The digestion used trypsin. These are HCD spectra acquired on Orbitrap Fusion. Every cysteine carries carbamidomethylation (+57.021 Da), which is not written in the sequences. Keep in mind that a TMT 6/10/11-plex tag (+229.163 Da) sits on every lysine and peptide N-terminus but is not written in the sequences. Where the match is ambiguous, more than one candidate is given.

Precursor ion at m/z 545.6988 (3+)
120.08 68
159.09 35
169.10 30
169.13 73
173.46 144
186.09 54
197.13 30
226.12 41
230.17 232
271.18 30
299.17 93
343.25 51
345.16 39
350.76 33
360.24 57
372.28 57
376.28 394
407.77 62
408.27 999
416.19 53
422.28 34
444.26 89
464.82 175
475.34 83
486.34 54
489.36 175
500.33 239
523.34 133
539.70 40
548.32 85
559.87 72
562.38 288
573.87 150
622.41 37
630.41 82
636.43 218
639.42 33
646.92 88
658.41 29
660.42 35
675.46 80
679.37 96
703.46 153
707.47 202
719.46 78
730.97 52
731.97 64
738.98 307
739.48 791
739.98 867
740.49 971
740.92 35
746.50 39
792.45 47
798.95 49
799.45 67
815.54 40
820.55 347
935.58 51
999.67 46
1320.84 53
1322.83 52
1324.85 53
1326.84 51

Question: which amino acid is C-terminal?
K (lysine).

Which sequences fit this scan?
  LKDLAFLK (very strong)

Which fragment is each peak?
120.08 = imm F, 230.17 = tag ion, 343.25 = b1, 350.76 = b2²⁺, 376.28 = y1, 408.27 = b3²⁺, 464.82 = b4²⁺, 489.36 = y2, 500.33 = b5²⁺, 539.70 = precursor-H2O³⁺, 573.87 = b6²⁺, 630.41 = b7²⁺, 636.43 = y3, 646.92 = y7²⁺, 707.47 = y4, 815.54 = b3, 820.55 = y5, 935.58 = y6, 999.67 = b5